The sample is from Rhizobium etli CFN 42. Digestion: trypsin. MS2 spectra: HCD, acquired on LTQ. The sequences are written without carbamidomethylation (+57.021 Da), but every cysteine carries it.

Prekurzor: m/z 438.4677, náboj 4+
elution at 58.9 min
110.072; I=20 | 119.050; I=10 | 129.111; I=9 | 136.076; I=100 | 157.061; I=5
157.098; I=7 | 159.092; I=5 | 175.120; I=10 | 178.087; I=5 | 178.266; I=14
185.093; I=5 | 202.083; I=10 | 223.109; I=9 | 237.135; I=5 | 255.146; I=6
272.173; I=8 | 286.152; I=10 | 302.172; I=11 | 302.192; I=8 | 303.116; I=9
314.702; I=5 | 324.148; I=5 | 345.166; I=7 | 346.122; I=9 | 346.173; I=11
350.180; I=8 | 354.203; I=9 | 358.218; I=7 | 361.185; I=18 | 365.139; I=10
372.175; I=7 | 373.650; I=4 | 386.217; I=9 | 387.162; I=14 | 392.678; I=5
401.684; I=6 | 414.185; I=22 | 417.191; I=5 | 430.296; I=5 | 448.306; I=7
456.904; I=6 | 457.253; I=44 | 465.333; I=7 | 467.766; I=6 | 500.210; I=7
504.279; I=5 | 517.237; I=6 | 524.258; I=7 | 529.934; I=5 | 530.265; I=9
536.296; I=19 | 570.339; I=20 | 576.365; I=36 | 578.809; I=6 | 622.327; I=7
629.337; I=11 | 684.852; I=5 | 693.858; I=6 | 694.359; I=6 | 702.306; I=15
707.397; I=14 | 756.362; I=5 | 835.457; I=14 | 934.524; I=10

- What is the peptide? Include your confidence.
  YSNEWHVQHLANPR
Estimated confidence: confident

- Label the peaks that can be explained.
  175.120 y1, 272.173 y2, 386.217 y3, 457.253 y4, 570.339 y5, 707.397 y6, 354.203 y6 2+, 835.457 y7, 934.524 y8, 467.766 y8 2+, 536.296 y9 2+, 629.337 y10 2+, 693.858 y11 2+, 529.934 y13 3+, 255.146 y2-NH3, 684.852 y11-H2O 2+, 223.109 a2, 202.083 SN internal, 237.135 HV internal, 324.148 WH internal, 110.072 imm. H, 136.076 imm. Y, 159.092 imm. W, 530.265 y13 3+ iso1, 694.359 y11 2+ iso1

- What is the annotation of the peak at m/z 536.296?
  The signal at m/z 536.296 is annotated y9 2+: the last 9 residues (HVQHLANPR), charge 2+.

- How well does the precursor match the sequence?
  Calc. m/z 438.4657, error +4.6 ppm.

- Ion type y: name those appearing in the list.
  y1, y2, y3, y4, y5, y6, y7, y8, y9, y10, y11 and y13.

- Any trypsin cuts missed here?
  No site was missed.